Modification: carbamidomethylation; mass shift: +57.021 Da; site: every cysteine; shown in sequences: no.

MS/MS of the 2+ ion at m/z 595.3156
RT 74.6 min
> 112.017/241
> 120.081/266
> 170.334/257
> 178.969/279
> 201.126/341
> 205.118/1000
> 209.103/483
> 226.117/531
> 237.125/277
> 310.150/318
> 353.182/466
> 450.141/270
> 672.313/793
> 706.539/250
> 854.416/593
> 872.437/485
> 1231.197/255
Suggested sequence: AHTSFQISLSV
Probability: 99%
Modified residues: none
Calculated mass: 1188.6139 Da
Peptide ends: one end was not made by the enzyme
Labelled peaks:
205.118 y(2)
672.313 b(6)
854.416 b(8)-H2O
872.437 b(8)
209.103 b(2)
310.150 b(3)
120.081 immonium F

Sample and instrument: Taxon: Homo sapiens. Conditions of this sample: material: hemodialysis membrane eluate; clinical group: end stage renal disease; treatment: hemodialysis; extract: chaotropic buffer elution; time: day 5; method: Orbitrap Exploris 480 with FAIMS. Proteolysis was carried out with trypsin. The spectra were recorded with HCD fragmentation.